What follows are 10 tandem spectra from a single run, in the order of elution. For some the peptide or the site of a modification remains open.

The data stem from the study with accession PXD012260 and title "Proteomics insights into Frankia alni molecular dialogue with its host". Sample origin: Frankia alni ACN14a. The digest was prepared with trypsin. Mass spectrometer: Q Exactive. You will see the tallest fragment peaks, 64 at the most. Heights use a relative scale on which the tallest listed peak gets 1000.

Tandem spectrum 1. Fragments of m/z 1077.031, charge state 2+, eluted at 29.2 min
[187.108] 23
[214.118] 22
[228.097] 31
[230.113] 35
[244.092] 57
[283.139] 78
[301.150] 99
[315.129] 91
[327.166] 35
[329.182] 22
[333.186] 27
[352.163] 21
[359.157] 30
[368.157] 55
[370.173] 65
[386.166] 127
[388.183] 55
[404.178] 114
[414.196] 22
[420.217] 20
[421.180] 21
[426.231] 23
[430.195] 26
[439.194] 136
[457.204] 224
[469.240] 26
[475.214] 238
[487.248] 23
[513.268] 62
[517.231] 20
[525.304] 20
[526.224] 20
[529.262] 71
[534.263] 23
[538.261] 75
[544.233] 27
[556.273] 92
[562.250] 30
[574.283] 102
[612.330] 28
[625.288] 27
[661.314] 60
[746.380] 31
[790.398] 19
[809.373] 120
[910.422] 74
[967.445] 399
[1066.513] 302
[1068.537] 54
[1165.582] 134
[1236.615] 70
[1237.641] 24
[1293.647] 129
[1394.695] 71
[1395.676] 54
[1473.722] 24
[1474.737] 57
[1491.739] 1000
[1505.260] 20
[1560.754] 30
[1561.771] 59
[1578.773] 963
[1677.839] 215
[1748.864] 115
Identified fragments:
y16	1491.739
y17	1578.773
y10	967.445
y11	1066.513
b6	475.214
b6-H2O	457.204
y18	1677.839
y12	1165.582
y14	1293.647
b5-H2O	386.166
y8	809.373
y19	1748.864
b5	404.178
b7	574.283
int SAAA	301.150
b7-H2O	556.273
b4-H2O	315.129
y9	910.422
y15	1394.695
y13	1236.615
b8	661.314
y17-H2O M+1	1561.771
y16-H2O M+1	1474.737
b3-H2O	244.092
b13-H2O	1068.537
int PTGA	327.166
int SAA	230.113
y16 2+	746.380
y17-H2O	1560.754
y3	333.186
y16-H2O	1473.722
int PTGAV	426.231
int VS	187.108
y5	534.263
int AAVS	329.182
int AAA	214.118
y4	420.217
y5-NH3	517.231
int PTGAVV	525.304
Suggested sequence: SSSAAAVSPTGAVVGTSSTNSGTR isolated at M+1 - 99%
Backbone bonds with an ion: 15 of 23

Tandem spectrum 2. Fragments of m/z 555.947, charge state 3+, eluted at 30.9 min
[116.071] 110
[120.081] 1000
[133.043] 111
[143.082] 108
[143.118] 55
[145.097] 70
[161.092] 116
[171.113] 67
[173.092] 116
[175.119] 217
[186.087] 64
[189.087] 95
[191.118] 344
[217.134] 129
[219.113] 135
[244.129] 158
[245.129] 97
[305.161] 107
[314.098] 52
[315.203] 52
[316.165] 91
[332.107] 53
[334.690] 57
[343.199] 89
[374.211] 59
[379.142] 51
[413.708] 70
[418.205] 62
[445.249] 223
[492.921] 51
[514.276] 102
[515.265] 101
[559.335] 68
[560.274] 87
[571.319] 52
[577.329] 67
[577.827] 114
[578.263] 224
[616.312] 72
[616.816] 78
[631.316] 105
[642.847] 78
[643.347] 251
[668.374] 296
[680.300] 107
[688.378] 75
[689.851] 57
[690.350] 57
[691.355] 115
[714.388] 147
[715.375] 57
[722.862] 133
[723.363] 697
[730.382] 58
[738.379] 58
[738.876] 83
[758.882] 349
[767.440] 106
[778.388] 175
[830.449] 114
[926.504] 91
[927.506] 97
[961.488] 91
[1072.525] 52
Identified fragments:
imm F	120.081
y13 2+ M+1	723.363
a2	191.118
y12 2+ M+1	643.347
y4	445.249
y1	175.119
b2	219.113
y13 2+	722.862
y11 2+ M+1	577.827
imm C(cam)	133.043
y6	631.316
y9 M+1	927.506
y9	926.504
y6 2+	316.165
y5	560.274
y12 2+	642.847
y11 2+	577.329
y3	374.211
y7	730.382
b3	379.142
Suggested sequence: FAC(cam)MARPVVADAAQR isolated at M+3 - 99%
Backbone bonds with an ion: 10 of 14

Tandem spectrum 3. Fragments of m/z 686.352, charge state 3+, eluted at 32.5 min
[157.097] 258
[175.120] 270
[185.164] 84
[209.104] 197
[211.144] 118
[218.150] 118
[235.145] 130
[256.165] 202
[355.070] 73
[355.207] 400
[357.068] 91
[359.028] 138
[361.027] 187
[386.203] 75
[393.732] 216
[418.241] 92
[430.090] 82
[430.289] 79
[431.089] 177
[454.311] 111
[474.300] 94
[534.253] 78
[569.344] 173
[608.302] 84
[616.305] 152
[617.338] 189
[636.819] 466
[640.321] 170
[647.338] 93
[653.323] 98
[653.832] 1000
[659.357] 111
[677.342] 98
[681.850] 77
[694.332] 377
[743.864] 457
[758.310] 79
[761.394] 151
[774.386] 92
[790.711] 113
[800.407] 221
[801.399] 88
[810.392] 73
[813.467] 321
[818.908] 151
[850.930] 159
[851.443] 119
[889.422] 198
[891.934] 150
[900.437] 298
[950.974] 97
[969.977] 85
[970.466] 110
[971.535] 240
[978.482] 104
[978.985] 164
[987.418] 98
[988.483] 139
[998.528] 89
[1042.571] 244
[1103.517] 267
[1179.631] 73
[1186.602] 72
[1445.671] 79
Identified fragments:
y3	355.207
y7	813.467
y16 2+	900.437
b2	157.097
y10	1042.571
y9	971.535
b3	256.165
y5	617.338
y18 2+ M+1	978.985
b16 2+	850.930
y14 2+	761.394
y15 2+	818.908
y16-NH3 2+	891.934
y2	218.150
y18 2+	978.482
y12 2+	647.338
b15 2+	801.399
y18-NH3 2+	969.977
b5	534.253
y11	1179.631
y15-NH3 2+	810.392
Suggested sequence: VGVYDVENHAGTPVYVHAK isolated at M+2 - 99%
Backbone bonds with an ion: 14 of 18

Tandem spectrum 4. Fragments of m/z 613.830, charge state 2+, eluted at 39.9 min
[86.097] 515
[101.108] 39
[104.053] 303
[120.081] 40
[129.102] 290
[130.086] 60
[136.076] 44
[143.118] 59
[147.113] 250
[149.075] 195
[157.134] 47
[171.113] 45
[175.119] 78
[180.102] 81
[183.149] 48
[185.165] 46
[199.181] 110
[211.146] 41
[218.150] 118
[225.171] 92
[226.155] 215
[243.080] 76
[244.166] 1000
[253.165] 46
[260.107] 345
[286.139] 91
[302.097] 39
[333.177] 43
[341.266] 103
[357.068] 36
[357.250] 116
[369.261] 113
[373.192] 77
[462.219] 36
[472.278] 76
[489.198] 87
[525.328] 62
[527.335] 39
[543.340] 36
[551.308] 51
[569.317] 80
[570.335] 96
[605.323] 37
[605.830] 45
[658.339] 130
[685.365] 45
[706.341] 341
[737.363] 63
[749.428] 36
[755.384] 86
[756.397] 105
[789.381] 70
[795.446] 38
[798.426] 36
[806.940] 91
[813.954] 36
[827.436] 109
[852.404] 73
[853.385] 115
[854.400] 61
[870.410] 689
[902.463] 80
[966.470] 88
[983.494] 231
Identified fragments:
imm L/I	86.097
y8	827.436
y7	756.397
y5	570.335
b3	286.139
y1	175.119
y6	685.365
Suggested sequence: GDLLAADGQPLR isolated at M+1 - 75%; something else - 25%

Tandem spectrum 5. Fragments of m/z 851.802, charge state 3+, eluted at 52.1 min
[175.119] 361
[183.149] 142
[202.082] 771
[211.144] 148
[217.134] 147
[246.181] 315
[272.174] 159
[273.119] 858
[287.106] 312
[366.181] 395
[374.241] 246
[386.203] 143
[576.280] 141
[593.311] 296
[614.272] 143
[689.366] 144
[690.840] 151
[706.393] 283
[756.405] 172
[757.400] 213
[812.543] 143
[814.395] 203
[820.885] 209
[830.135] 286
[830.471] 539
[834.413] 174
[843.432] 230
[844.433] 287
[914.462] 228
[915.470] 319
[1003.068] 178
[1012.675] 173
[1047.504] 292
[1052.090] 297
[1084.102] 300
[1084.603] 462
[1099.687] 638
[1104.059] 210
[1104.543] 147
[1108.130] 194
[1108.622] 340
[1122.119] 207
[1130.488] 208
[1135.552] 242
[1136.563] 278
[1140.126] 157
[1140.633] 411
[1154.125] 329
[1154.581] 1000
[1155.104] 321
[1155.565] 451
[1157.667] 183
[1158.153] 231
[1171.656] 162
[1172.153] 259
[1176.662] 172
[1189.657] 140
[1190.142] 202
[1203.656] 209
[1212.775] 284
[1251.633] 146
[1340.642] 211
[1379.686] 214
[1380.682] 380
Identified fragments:
b3	273.119
b2	202.082
y10	1099.687
precursor-CH4SO 3+ M+1	830.471
y18 2+ M+1	1084.603
y19 2+	1140.633
b20 2+	1154.125
y2	246.181
y18 2+	1084.102
precursor-CH4SO 3+	830.135
y11	1212.775
b16 2+	914.462
b11	1340.642
b21 2+	1203.656
b9	1130.488
b14 2+	814.395
b4	386.203
b10 2+	614.272
y7	812.543
Suggested sequence: SNALYM(ox)DRYPLISSLSRPIIVK isolated at M+1 - 99%
Backbone bonds with an ion: 12 of 21

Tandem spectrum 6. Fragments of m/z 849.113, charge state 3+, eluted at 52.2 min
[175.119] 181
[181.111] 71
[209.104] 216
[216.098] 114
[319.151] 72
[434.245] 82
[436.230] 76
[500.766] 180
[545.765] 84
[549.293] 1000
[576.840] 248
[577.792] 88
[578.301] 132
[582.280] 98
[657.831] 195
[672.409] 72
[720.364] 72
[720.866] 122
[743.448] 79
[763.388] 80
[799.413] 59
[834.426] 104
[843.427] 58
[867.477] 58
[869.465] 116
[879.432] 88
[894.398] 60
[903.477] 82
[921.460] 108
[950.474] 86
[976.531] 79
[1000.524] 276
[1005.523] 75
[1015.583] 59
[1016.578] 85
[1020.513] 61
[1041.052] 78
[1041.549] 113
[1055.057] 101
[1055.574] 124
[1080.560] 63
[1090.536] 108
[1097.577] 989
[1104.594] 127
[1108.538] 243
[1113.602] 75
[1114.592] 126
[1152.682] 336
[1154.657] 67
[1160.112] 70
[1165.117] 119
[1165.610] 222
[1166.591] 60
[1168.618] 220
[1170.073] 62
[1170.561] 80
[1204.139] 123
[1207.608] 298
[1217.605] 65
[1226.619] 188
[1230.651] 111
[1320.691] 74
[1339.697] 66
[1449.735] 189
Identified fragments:
y9 2+	549.293
y9	1097.577
b2	209.104
y1	175.119
b10	1104.594
y13 2+ M+1	720.866
y15 2+	834.426
y10 2+	577.792
y7 2+	434.245
b7-H2O	743.448
b4	436.230
y13 2+	720.364
b3-H2O	319.151
a2	181.111
y9-NH3	1080.560
y7	867.477
Suggested sequence: HAQVVLLDLDLGDGTEPPDNLRR isolated at M+2 - 90%
Backbone bonds with an ion: 8 of 22

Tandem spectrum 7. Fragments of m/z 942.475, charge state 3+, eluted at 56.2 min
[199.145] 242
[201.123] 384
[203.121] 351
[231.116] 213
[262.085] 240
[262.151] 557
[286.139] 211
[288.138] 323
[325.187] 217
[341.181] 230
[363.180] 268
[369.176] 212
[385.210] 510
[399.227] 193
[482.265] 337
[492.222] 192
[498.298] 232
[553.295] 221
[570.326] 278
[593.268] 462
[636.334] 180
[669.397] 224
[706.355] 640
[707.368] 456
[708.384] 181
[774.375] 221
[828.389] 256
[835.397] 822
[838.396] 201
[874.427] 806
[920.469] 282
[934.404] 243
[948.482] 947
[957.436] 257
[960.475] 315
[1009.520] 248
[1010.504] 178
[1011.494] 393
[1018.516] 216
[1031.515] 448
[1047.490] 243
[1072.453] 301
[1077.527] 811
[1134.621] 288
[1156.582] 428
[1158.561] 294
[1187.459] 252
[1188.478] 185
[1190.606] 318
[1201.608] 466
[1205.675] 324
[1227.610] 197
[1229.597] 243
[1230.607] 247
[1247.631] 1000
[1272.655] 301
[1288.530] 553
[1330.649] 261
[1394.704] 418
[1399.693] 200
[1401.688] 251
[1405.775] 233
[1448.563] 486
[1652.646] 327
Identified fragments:
y11	1247.631
y8	948.482
y7	835.397
y9	1077.527
y6	706.355
int EGVV	385.210
y5	593.268
y12	1394.704
y5-H2O 2+	288.138
y10	1190.606
b6	570.326
y3	363.180
y11-NH3	1230.607
b7	669.397
b6-NH3	553.295
int EGV	286.139
y4	492.222
Suggested sequence: VGKEGVVTVEESNTFGLELELTEGMR isolated at M+2 - 75%; VGKEGVVTVEESN(deam)TFGLELELTEGMR isolated at M+1 - 10%
Either deamidation, or the instrument picked a heavier isotope.

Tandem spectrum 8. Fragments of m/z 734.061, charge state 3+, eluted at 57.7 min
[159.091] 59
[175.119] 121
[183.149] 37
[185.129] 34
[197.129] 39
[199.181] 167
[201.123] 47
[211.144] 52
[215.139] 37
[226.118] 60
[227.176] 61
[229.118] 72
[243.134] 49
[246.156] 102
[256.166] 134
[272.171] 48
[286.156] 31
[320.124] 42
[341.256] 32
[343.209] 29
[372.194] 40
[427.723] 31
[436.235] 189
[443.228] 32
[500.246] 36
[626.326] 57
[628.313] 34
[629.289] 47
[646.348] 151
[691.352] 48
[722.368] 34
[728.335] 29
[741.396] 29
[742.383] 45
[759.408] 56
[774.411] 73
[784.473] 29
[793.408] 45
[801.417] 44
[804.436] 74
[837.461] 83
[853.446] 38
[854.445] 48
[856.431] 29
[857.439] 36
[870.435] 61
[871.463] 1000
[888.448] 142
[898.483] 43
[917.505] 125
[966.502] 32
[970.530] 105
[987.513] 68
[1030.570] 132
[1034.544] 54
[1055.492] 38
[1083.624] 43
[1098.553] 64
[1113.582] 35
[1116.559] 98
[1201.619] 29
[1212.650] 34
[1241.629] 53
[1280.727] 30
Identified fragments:
y8	871.463
y8 2+	436.235
y6	646.348
b8	888.448
y1	175.119
y9	970.530
b10	1116.559
y7	774.411
int EV	229.118
b9	987.513
b10-H2O	1098.553
b8-H2O	870.435
int PQ	226.118
b7	759.408
int EL	243.134
y8-NH3	854.445
b6-NH3	629.289
int EV-CO	201.123
b7-NH3	742.383
y10	1083.624
b3-NH3	372.194
int VP	197.129
y8-H2O	853.446
int TL	215.139
b5-NH3	500.246
int LA	185.129
b6-H2O	628.313
y11	1212.650
b4-NH3	443.228
y8-NH3 2+	427.723
b7-H2O	741.396
Suggested sequence: QFLAGELEVELVPQGTLAER isolated at M+1 - 90%
Backbone bonds with an ion: 9 of 19

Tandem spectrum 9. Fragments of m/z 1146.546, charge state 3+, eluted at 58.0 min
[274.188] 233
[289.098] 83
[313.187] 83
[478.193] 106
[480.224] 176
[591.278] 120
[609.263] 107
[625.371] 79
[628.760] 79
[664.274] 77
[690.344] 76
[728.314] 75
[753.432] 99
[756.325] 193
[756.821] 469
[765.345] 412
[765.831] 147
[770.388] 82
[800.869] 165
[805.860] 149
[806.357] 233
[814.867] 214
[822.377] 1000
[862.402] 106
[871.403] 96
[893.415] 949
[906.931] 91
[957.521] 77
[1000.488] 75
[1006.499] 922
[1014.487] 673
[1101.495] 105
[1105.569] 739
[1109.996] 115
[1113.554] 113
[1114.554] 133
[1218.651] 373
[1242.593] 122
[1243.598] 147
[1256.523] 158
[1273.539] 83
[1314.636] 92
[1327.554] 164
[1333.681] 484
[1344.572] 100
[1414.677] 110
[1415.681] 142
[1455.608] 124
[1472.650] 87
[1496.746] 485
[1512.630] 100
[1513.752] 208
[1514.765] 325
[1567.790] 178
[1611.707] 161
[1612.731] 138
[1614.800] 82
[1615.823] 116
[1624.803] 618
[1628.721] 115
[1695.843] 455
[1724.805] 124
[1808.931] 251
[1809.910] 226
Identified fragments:
y8	822.377
y9	893.415
y10	1006.499
y11	1105.569
y16	1624.803
y14	1496.746
y13	1333.681
b15-NH3 2+	756.821
y17	1695.843
y7	765.345
y12	1218.651
y18	1808.931
b16-NH3 2+	806.357
b16 2+	814.867
b15-H2O 2+	756.325
y15	1567.790
y4	480.224
b13-NH3	1327.554
b16-NH3	1611.707
b12-NH3	1256.523
b16-H2O 2+	805.860
b14-NH3	1455.608
b17-NH3	1724.805
b16	1628.721
b22 2+	1109.996
b29 2+	1414.677
y5	609.263
b17-H2O 2+	862.402
b22-NH3 2+	1101.495
b13	1344.572
b15-NH3	1512.630
b17 2+	871.403
b18 2+	906.931
b14	1472.650
b2	289.098
int IAGA	313.187
b12	1273.539
b12-NH3 2+	628.760
b13-NH3 2+	664.274
b14-NH3 2+	728.314
Suggested sequence: QC(cam)GSSQQAAHFAAQGVIAGAYDIVIAGGVESMSR isolated at M+1 - 99%
Backbone bonds with an ion: 18 of 33

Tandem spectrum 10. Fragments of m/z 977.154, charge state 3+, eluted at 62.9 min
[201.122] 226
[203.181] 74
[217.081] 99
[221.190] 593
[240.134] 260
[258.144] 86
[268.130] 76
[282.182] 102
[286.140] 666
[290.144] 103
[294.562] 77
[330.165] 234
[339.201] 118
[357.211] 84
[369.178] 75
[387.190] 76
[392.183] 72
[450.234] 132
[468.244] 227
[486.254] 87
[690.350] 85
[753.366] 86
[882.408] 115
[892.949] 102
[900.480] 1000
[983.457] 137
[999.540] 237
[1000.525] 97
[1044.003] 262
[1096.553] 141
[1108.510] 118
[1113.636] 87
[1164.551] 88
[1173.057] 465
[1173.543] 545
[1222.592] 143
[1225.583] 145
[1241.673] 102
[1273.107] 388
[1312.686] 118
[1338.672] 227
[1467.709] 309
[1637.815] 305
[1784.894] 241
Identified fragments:
y8	900.480
y9	999.540
b3	330.165
y12	1312.686
y2	290.144
y11	1241.673
b2	217.081
y6	690.350
int DLY	392.183
Suggested sequence: TDLYLADEAFFTGTAAEIVPIVSVDDR isolated at M+1 - 90%
Backbone bonds with an ion: 8 of 26